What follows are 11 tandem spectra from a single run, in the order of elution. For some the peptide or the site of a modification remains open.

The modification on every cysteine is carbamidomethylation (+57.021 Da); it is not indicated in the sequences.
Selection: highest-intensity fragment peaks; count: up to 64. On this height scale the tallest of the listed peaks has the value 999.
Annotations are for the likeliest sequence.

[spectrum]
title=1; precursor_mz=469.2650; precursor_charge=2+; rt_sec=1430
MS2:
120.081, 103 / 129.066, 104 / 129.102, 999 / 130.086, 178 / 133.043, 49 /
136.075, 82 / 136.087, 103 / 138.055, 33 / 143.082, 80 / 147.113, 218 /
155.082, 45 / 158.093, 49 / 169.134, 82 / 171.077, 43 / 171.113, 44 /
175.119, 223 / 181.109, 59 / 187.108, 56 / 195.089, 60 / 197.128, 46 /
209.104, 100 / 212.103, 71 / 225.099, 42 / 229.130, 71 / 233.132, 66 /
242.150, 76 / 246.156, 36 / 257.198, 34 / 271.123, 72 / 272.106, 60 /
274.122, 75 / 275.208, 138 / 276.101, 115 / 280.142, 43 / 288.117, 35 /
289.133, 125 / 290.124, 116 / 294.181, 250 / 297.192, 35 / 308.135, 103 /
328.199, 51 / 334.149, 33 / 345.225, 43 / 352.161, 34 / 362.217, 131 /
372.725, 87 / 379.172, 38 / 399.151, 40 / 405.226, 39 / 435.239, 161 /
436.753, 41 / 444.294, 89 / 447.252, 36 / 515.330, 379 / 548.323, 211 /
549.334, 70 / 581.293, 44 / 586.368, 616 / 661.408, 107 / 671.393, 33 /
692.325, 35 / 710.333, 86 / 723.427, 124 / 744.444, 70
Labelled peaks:
y1+ 175.119
y2+ 246.156
y3+ 345.225
y4+ 444.294
y5+ 515.330
y6+ 586.368
y7+ 723.427
y7++ 362.217
b3+ 352.161
b4++ 212.103
y1-NH3+ 158.093
y2-NH3+ 229.130
y3-NH3+ 328.199
b3-H2O+ 334.149
a2+ 187.108
int(AAV) 242.150
int(HAA) 280.142
Assignment: (+26)-TSHAAVVAR
Match confidence: probable, 85%
Share of listed intensity explained: 31% | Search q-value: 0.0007 | Observed mass: 936.515 Da

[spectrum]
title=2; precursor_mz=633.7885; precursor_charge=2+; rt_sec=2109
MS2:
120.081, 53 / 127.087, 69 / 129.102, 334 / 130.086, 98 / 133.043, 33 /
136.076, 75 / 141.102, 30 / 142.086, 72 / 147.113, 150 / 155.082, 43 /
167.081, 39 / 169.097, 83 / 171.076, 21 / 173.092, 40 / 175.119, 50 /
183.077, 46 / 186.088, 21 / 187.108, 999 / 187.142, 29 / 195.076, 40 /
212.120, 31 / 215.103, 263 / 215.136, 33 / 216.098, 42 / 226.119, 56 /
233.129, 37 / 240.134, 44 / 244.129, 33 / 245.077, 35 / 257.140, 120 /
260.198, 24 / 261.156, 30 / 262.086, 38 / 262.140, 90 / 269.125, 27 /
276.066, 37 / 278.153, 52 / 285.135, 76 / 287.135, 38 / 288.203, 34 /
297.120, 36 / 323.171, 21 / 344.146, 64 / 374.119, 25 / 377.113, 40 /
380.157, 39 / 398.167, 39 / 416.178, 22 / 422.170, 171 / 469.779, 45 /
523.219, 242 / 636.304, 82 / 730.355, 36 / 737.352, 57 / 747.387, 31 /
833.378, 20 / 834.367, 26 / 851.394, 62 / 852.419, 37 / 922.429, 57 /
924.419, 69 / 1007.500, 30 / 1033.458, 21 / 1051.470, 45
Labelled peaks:
y1+ 147.113
y2+ 262.140
y3+ 422.170
y4+ 523.219
y5+ 636.304
y6+ 737.352
y7+ 851.394
y8+ 922.429
y9+ 1051.470
b2+ 215.103
b3+ 344.146
y1-H2O+ 129.102
y1-NH3+ 130.086
y2-H2O+ 244.129
y7-H2O+ 833.378
y7-NH3+ 834.367
y9-H2O+ 1033.458
a2+ 187.108
int(AN) 186.088
int(NT) 216.098
int(TC) 262.086
int(ANT-H2O) 269.125
int(CD) 276.066
int(ANT) 287.135
int(TCD) 377.113
int(EANT) 416.178
imm(C(cam)) 133.043
Assignment: DVEANTLTCDK via the M+1 peak
Match confidence: confident, 99%
Share of listed intensity explained: 65% | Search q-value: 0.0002 | Observed mass: 1265.562 Da (M+1 peak)

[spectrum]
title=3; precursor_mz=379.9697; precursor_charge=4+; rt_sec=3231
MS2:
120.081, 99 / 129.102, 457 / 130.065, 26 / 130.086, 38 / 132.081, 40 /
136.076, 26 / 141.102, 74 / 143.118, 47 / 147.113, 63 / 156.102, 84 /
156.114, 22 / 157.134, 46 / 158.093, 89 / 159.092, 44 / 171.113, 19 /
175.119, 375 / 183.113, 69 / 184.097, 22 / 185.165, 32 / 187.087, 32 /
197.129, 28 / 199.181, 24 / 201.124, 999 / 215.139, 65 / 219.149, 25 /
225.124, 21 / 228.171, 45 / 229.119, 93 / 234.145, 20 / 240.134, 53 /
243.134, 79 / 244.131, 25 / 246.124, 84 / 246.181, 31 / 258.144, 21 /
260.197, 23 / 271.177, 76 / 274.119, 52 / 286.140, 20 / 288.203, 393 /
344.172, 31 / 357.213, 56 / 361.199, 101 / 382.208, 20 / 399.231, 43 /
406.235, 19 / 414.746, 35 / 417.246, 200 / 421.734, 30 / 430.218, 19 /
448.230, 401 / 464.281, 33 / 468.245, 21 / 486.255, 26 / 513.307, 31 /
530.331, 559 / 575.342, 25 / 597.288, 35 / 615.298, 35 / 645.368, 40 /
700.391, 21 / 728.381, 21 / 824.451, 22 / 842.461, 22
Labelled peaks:
y1+ 175.119
y2+ 361.199
y3+ 448.230
b2+ 228.171
b3+ 357.213
b7+ 842.461
b7++ 421.734
y1-NH3+ 158.093
y2-NH3+ 344.172
y3-H2O+ 430.218
b7-H2O+ 824.451
int(IEKD) 486.255
imm(W) 159.092
Assignment: VKEIEKDIISWR via the M+1 peak
Match confidence: confident, 98%
Share of listed intensity explained: 22% | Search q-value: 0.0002 | Observed mass: 1515.850 Da (M+1 peak)

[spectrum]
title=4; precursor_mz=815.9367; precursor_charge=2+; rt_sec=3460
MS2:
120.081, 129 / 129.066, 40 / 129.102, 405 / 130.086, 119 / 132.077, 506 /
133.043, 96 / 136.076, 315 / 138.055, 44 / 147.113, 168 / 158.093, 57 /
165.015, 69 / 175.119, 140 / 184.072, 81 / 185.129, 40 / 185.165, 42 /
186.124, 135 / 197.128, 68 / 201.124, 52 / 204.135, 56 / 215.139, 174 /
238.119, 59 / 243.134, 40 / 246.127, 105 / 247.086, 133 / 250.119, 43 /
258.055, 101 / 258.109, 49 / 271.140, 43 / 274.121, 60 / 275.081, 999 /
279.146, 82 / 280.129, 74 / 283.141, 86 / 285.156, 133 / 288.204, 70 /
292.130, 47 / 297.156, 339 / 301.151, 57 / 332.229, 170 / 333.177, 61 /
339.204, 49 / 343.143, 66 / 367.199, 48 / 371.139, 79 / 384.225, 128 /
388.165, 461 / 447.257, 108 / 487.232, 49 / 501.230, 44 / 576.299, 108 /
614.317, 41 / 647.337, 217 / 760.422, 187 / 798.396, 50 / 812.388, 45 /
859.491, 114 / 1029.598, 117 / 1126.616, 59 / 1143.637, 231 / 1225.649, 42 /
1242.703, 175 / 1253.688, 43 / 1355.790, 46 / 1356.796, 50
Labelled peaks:
y1+ 147.113
y3+ 332.229
y4+ 447.257
y5+ 576.299
y6+ 647.337
y7+ 760.422
y8+ 859.491
y10+ 1029.598
y11+ 1143.637
y12+ 1242.703
y13+ 1355.790
b2+ 275.081
b3+ 388.165
b4+ 487.232
y1-H2O+ 129.102
y1-NH3+ 130.086
y11-NH3+ 1126.616
b2-NH3+ 258.055
b3-NH3+ 371.139
a2+ 247.086
int(LA) 185.129
int(GK) 186.124
int(CI-CO) 246.127
int(VNG) 271.140
int(CI) 274.121
int(NGL) 285.156
int(DGK) 301.151
int(IVNG) 384.225
imm(C(cam)) 133.043
y13+ isotope 1356.796
Assignment: NCIVNGLVLAEDGKK via the M+1 peak
Match confidence: confident, 98%
Share of listed intensity explained: 61% | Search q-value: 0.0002 | Observed mass: 1629.859 Da (M+1 peak)

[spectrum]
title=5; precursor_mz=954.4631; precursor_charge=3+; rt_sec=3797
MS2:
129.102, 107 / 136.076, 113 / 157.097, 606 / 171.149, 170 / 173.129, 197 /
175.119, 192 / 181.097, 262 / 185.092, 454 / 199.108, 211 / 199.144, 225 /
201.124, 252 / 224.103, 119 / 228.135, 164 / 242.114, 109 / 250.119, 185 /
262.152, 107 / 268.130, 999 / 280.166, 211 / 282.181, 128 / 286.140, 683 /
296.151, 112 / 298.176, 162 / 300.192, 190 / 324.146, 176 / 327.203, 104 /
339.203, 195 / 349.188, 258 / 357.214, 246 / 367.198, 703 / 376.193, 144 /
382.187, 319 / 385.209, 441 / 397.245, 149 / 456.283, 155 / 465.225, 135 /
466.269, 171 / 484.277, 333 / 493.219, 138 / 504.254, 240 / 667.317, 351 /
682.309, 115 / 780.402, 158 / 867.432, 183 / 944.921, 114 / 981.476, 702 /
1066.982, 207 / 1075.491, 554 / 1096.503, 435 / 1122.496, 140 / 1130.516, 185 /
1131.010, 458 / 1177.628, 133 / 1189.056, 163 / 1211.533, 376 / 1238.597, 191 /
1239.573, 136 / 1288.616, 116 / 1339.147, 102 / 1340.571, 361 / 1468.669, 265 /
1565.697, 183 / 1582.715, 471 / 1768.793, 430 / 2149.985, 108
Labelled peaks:
y1+ 175.119
y2+ 262.152
y3+ 376.193
y4+ 504.254
y5+ 667.317
y6+ 780.402
y7+ 867.432
y8+ 981.476
y9+ 1096.503
y10+ 1211.533
y11+ 1340.571
y12+ 1468.669
y13+ 1582.715
y14+ 1768.793
y17+ 2149.985
y17++ 1075.491
y19++ 1189.056
y20++ 1238.597
b2+ 185.092
b3+ 286.140
b4+ 385.209
b5+ 484.277
y6-NH3++ 382.187
y13-NH3+ 1565.697
y15-NH3++ 944.921
y17-NH3++ 1066.982
y18-H2O++ 1130.516
y18-NH3++ 1131.010
b3-H2O+ 268.130
b4-H2O+ 367.198
b5-H2O+ 466.269
a2+ 157.097
a4+ 357.214
a5+ 456.283
int(VV-CO) 171.149
int(TV-CO) 173.129
int(PT-H2O) 181.097
int(PT) 199.108
int(VV) 199.144
int(TV) 201.124
int(VQ) 228.135
int(PTV-H2O) 280.166
int(TVV-H2O) 282.181
int(HW-CO) 296.151
int(PTV) 298.176
int(TVV) 300.192
int(HW) 324.146
int(VVQ) 327.203
int(PTVV) 397.245
int(PFHWN) 682.309
imm(Y) 136.076
Assignment: SPTVVVQPFHWNKEDDNSLYQNSR via the M+1 peak
Match confidence: confident, 99%
Share of listed intensity explained: 89% | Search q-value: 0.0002 | Observed mass: 2860.367 Da (M+1 peak)

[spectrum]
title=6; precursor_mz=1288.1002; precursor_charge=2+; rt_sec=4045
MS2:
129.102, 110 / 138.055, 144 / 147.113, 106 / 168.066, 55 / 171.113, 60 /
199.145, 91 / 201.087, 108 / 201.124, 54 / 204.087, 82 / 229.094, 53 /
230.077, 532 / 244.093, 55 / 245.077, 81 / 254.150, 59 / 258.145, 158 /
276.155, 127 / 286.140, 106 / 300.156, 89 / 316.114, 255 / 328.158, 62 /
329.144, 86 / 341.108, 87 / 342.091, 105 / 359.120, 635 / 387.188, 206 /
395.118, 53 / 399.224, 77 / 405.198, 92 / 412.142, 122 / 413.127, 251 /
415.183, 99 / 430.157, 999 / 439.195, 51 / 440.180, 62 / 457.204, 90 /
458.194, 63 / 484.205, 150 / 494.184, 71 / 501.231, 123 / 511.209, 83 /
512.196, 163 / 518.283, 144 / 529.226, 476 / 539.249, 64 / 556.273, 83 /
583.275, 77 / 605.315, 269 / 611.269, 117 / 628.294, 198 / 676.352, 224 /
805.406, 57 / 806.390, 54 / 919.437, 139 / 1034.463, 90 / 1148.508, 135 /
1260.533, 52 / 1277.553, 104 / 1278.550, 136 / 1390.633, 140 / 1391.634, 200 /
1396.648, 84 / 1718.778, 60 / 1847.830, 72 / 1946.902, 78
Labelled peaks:
y1+ 147.113
y2+ 276.155
y3+ 405.198
y4+ 518.283
y5+ 605.315
y6+ 676.352
y8+ 919.437
y9+ 1034.463
y10+ 1148.508
y11+ 1277.553
y12+ 1390.633
y15+ 1718.778
y16+ 1847.830
b2+ 230.077
b3+ 359.120
b4+ 430.157
b5+ 529.226
b6+ 628.294
y1-H2O+ 129.102
y2-H2O+ 258.145
y3-H2O+ 387.188
y11-NH3+ 1260.533
b3-H2O+ 341.108
b3-NH3+ 342.091
b4-H2O+ 412.142
b4-NH3+ 413.127
b5-NH3+ 512.196
b6-NH3+ 611.269
a5+ 501.231
int(AV) 171.113
int(VV) 199.145
int(EA) 201.087
int(SL) 201.124
int(EN) 244.093
int(DE) 245.077
int(EAV) 300.156
int(DEA) 316.114
int(N(deam)NV) 329.144
int(EAVV) 399.224
int(DEAV) 415.183
y11+ isotope 1278.550
y12+ isotope 1391.634
Assignment: NDEAVVVEN(deam)NVLENDNEASLEEK via the M+1 peak
Match confidence: possible, 45%
Competing matches: NDEAVVVENN(deam)VLENDNEASLEEK via the M+1 peak (unlikely, 35%); NDEAVVVENNVLENDNEASLEEK via the M+2 peak (unlikely, 10%)
Either deamidation, or the instrument picked a heavier isotope.
Observed mass: 2574.186 Da (M+1 peak)

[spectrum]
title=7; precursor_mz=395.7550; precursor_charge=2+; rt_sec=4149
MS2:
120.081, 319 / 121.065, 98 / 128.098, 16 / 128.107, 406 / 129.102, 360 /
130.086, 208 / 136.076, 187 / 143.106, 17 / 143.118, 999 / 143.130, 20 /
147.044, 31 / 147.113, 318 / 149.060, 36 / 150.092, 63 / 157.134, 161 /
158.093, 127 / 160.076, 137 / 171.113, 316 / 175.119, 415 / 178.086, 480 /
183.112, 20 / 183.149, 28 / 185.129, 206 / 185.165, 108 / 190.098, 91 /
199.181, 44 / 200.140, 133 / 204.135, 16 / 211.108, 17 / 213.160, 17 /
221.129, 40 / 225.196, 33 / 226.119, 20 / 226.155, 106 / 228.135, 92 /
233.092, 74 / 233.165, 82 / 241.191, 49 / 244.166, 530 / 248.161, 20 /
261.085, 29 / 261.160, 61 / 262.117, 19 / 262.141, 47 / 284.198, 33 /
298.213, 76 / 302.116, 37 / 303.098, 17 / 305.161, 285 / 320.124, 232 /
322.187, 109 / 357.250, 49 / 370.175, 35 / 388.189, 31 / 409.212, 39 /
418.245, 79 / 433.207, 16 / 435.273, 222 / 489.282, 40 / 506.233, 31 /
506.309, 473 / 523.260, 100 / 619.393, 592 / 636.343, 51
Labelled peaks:
y1+ 175.119
y2+ 322.187
y3+ 435.273
y4+ 506.309
y5+ 619.393
b2+ 171.113
b3+ 284.198
y1-NH3+ 158.093
y2-NH3+ 305.161
y3-NH3+ 418.245
y4-NH3+ 489.282
a2+ 143.118
int(LA-CO) 157.134
int(LA) 185.129
int(VL-CO) 185.165
int(VL) 213.160
int(LF-CO) 233.165
int(LF) 261.160
int(LAL) 298.213
imm(F) 120.081
Assignment: AVLALFR via the M+1 peak
Match confidence: confident, 98%
Share of listed intensity explained: 52% | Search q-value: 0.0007 | Observed mass: 789.495 Da (M+1 peak)

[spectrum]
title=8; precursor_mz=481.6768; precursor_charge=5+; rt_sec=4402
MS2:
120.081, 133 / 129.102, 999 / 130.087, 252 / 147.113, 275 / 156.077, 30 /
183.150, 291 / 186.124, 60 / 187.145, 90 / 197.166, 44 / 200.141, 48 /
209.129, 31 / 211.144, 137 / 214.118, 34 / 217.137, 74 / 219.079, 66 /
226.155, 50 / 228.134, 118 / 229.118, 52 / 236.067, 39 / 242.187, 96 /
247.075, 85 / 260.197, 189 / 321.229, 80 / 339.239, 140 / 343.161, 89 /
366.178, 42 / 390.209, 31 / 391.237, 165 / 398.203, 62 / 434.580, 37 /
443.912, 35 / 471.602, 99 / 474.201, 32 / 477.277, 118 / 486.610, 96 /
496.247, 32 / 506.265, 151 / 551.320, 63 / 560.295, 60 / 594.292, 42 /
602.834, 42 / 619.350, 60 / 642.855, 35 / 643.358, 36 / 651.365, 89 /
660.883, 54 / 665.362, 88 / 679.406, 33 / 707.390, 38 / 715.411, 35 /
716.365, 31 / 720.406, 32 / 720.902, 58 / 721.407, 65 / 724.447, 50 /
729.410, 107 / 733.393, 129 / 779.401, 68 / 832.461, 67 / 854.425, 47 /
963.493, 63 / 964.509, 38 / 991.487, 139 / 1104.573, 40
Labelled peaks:
y1+ 147.113
y2+ 260.197
y3+ 391.237
y4+ 506.265
y5+ 619.350
y6+ 733.393
y7+ 832.461
b2+ 226.155
b3+ 339.239
b12++ 660.883
b13++ 729.410
b13+++ 486.610
y1-H2O+ 129.102
y1-NH3+ 130.087
y2-H2O+ 242.187
y6-NH3+ 716.365
b2-NH3+ 209.129
b3-H2O+ 321.229
b13-H2O++ 720.406
b13-NH3++ 720.902
int(NLD) 343.161
int(LDH) 366.178
int(KPDG) 398.203
int(NLDM) 474.201
int(PIKPD) 551.320
b13-NH3++ isotope 721.407
Assignment: KPIKPDGKLDLDHIVNLDMLK via the M+2 peak
Match confidence: confident, 99%
Share of listed intensity explained: 57% | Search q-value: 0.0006 | Observed mass: 2403.348 Da (M+2 peak)

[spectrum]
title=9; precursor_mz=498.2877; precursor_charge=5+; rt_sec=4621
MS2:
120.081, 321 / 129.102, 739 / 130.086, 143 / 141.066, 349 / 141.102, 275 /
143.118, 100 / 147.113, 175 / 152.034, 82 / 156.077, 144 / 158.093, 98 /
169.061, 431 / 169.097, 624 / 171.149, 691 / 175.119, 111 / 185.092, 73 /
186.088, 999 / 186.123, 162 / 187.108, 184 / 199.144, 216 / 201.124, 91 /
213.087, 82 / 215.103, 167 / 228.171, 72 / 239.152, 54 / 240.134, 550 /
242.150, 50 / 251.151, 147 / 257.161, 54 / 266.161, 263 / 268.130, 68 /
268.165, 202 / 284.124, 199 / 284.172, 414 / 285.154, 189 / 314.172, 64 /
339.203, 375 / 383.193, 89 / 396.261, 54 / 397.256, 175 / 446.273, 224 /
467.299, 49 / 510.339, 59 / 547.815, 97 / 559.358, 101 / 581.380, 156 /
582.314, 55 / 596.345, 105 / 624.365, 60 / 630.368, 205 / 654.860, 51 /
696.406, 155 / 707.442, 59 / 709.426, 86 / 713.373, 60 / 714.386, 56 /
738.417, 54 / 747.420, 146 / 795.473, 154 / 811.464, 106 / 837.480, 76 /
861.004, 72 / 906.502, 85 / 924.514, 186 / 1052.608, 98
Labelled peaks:
y1+ 147.113
y2+ 284.172
y3+ 397.256
y4+ 510.339
y5+ 581.380
y6+ 696.406
y7+ 795.473
y8+ 924.514
y9+ 1052.608
y13++ 747.420
y14++ 811.464
y15++ 861.004
y17+++ 630.368
b2+ 186.088
b3+ 285.154
y1-H2O+ 129.102
y1-NH3+ 130.086
y2-H2O+ 266.161
y8-H2O+ 906.502
y13-H2O++ 738.417
b2-NH3+ 169.061
b3-NH3+ 268.130
a2+ 158.093
a3+ 257.161
int(PAV) 268.165
int(DPA) 284.124
int(VVD) 314.172
int(VDPA) 383.193
int(PAVK) 396.261
int(PAVKA) 467.299
int(PAVKAE) 596.345
Assignment: ANVVVDPAVKAEIQKEVDALLHK via the M+1 peak
Match confidence: confident, 99%
Share of listed intensity explained: 51% | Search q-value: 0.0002 | Observed mass: 2486.402 Da (M+1 peak)

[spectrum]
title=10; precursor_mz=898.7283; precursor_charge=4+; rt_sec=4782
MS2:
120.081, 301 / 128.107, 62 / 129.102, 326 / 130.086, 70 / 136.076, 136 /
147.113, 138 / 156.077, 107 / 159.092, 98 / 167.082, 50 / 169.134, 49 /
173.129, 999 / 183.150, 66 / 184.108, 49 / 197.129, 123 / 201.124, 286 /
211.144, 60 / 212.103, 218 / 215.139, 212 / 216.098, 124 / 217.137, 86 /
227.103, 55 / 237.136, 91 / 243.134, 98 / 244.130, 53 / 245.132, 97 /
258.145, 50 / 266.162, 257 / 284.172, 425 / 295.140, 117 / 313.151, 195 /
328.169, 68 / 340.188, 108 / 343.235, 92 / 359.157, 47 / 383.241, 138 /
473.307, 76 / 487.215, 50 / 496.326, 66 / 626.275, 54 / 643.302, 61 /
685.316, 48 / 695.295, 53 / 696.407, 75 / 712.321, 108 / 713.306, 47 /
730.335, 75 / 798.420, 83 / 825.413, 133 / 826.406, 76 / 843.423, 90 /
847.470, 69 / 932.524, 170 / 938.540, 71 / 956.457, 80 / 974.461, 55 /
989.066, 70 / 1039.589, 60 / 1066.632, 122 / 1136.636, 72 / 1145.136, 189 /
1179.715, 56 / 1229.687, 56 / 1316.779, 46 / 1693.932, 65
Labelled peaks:
y1+ 147.113
y2+ 284.172
y3+ 383.241
y4+ 496.326
y6+ 696.407
y8+ 938.540
y9+ 1066.632
y10+ 1179.715
y11+ 1316.779
y14+ 1693.932
y14++ 847.470
y16++ 932.524
y17++ 989.066
y18++ 1039.589
y20++ 1145.136
b2+ 201.124
b3+ 258.145
b5+ 487.215
b8+ 730.335
b9+ 843.423
b10+ 974.461
y1-H2O+ 129.102
y1-NH3+ 130.086
y2-H2O+ 266.162
b8-H2O+ 712.321
b8-NH3+ 713.306
b9-H2O+ 825.413
b10-H2O+ 956.457
a2+ 173.129
int(NP-CO) 184.108
int(LT-H2O) 197.129
int(NP) 212.103
int(LT) 215.139
int(TN) 216.098
int(LM-CO) 217.137
int(VH) 237.136
int(EI) 243.134
int(TAA) 244.130
int(LM) 245.132
int(TNP-H2O) 295.140
int(TNP) 313.151
int(DTAA) 359.157
imm(F) 120.081
Assignment: TVGNDTAALMLTNPNTLGLFETHIKEIAEIVHK via the M+1 peak
Match confidence: probable, 90%
Competing matches: TVGNDTAALMLTN(deam)PNTLGLFETHIKEIAEIVHK (unlikely, 10%)
Either deamidation, or the instrument picked a heavier isotope.
Share of listed intensity explained: 80% | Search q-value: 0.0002 | Observed mass: 3590.884 Da (M+1 peak)

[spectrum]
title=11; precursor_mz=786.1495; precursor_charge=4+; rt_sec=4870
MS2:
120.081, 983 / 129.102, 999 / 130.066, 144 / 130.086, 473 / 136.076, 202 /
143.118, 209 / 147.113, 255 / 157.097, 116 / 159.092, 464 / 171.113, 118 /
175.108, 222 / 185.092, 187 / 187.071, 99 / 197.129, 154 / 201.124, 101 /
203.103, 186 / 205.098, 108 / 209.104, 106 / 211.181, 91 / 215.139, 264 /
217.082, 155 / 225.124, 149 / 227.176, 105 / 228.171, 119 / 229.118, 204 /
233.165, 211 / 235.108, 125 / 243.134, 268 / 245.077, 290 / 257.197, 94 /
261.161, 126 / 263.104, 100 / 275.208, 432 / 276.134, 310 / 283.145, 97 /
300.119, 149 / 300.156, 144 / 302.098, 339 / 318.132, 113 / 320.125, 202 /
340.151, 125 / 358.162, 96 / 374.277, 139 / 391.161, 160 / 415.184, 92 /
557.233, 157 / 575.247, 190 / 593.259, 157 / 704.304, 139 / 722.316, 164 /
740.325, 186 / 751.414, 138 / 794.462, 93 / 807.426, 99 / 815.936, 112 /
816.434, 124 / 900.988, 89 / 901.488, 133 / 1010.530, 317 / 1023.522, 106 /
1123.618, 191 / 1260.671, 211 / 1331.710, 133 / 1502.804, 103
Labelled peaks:
y1+ 147.113
y2+ 275.208
y3+ 374.277
y6+ 794.462
y8+ 1010.530
y9+ 1123.618
y10+ 1260.671
y11+ 1331.710
y13++ 751.414
y14++ 815.936
y16++ 900.988
b2+ 203.103
b3+ 318.132
b6+ 593.259
b7+ 740.325
y1-H2O+ 129.102
y1-NH3+ 130.086
y2-H2O+ 257.197
y14-NH3++ 807.426
b2-H2O+ 185.092
b3-H2O+ 300.119
b6-H2O+ 575.247
b7-H2O+ 722.316
a2+ 175.108
int(GI-CO) 143.118
int(GI) 171.113
int(EG) 187.071
int(IS) 201.124
int(FG) 205.098
int(AH) 209.104
int(IE-CO) 215.139
int(TD) 217.082
int(IE-H2O) 225.124
int(VK) 228.171
int(LD) 229.118
int(FI-CO) 233.165
int(FS) 235.108
int(IE) 243.134
int(DE) 245.077
int(FI) 261.161
int(DF) 263.104
int(FGA) 276.134
int(EGI) 300.156
int(DEG) 302.098
int(DFG) 320.125
int(ELD-H2O) 340.151
int(ELD) 358.162
int(DFGA) 391.161
int(LDEG) 415.184
imm(F) 120.081
imm(W) 159.092
y14++ isotope 816.434
y16++ isotope 901.488
Assignment: TTDFGAFIELDEGIEGLAHISEFSWVKK via the M+2 peak
Match confidence: confident, 99%
Share of listed intensity explained: 89% | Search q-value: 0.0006 | Observed mass: 3140.569 Da (M+2 peak)

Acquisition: Organism of origin: Treponema denticola ATCC 35405. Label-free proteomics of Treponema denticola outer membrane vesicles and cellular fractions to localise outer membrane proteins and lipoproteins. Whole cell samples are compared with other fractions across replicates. Sample details: strain: ATCC 35405. Proteolytic enzyme: trypsin. Instrument and fragmentation method: Q Exactive, HCD.